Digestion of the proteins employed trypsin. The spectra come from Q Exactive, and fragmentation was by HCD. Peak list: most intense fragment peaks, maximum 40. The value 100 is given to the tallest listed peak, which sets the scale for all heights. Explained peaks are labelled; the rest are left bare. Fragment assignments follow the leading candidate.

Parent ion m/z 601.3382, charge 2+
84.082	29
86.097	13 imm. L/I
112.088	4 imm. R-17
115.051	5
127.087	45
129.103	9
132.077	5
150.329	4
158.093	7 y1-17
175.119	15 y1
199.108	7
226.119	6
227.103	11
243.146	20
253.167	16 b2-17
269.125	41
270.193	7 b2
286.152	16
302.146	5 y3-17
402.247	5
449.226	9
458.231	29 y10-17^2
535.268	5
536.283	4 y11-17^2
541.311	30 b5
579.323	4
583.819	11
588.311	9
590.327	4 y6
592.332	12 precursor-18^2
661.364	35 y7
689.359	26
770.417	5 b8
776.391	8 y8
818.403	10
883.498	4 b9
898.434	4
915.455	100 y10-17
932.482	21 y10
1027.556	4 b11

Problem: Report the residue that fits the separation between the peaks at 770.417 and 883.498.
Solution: Difference 113.081, in line with leucine or isoleucine (L/I) (residue mass 113.084).

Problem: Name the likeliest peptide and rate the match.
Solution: LRGVDAGTLSGR
Chance of being right: 99%

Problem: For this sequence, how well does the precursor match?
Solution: The theoretical m/z is 601.3360, which gives an error of +3.6 ppm.

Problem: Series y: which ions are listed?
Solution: y1, y6, y7, y8 and y10.

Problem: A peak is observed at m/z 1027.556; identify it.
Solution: For m/z 1027.556, the assignment is b11: the first 11 residues (LRGVDAGTLSG), charge 1+.

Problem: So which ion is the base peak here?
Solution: m/z 915.455 corresponds to y10-17, i.e. the last 10 residues (GVDAGTLSGR), charge 1+ after loss of ammonia.